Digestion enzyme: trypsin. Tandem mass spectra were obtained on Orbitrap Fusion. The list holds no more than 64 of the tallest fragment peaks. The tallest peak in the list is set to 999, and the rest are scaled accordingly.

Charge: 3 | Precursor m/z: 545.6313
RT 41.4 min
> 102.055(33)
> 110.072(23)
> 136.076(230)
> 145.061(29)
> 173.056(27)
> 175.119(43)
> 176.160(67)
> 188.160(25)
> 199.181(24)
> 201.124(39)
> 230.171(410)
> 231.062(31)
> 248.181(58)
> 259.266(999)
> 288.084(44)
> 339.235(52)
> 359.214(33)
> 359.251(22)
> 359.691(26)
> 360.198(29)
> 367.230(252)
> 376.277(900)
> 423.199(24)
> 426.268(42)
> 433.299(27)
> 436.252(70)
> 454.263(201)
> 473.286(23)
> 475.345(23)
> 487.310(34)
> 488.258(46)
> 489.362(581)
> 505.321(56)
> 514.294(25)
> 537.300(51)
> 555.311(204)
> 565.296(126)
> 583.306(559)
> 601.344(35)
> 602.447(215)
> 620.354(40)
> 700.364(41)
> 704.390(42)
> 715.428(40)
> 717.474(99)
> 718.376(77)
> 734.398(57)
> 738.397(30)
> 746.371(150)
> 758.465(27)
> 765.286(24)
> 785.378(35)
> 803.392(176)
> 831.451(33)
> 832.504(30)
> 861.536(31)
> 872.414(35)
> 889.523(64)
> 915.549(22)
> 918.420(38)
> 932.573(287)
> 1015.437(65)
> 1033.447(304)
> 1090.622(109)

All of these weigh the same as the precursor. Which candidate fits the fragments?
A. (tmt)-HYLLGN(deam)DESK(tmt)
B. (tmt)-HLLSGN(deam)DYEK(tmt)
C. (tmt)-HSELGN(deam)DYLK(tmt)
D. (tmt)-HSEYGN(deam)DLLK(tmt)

Option: D; peptide: (tmt)-HSEYGN(deam)DLLK(tmt). b and y ions with a match: 2 for A, 3 for B, 5 for C and 13 for D.

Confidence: 99%
Matched peaks: 102.055 (imm. E), 110.072 (imm. H), 136.076 (imm. Y), 145.061 (internal GN(deam)-CO), 173.056 (internal GN(deam)), 230.171 (whole tag), 231.062 (internal N(deam)D), 288.084 (internal GN(deam)D), 339.235 (a1), 359.251 (y1-NH3), 367.230 (b1), 376.277 (y1), 426.268 (a2), 436.252 (b2-H2O), 454.263 (b2), 489.362 (y2), 555.311 (a3), 565.296 (b3-H2O), 583.306 (b3), 602.447 (y3), 717.474 (y4), 718.376 (a4), 746.371 (b4), 785.378 (b5-H2O), 803.392 (b5), 832.504 (y5), 889.523 (y6), 918.420 (b6), 1015.437 (b7-H2O), 1033.447 (b7)